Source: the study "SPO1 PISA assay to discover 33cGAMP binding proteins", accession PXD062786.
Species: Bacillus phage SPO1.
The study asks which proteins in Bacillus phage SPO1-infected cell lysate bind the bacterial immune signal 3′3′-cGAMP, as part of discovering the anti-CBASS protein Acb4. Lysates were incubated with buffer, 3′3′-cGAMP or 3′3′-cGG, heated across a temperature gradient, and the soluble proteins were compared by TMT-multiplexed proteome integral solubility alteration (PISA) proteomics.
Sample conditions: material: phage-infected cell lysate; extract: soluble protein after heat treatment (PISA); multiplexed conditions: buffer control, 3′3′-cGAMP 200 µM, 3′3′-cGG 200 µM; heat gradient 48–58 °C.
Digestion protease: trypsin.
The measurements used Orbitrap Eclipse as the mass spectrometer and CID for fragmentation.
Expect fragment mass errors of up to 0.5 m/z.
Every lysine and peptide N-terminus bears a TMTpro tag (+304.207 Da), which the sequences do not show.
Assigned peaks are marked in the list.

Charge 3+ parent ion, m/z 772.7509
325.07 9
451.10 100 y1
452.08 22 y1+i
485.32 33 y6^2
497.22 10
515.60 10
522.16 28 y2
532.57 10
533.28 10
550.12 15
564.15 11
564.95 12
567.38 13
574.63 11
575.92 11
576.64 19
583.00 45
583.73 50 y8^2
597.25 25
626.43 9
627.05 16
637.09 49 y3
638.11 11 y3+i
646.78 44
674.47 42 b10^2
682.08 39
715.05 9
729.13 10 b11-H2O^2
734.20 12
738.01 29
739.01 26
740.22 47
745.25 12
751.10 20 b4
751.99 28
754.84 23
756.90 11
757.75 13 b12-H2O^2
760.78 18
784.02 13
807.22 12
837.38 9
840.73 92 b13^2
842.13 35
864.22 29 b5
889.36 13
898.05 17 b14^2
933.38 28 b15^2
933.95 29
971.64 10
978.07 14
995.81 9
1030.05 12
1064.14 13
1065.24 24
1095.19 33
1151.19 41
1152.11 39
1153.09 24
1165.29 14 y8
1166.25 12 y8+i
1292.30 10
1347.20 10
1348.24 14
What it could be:
1. ALDM(ox)LEASPVQGFDAK, near certain
Molecular formula: C90[13C]14H168N20[15N]4O32S | Monoisotopic mass: 2315.2328 Da | Error: -0.8 ppm | Neutral mass: 2315.231 Da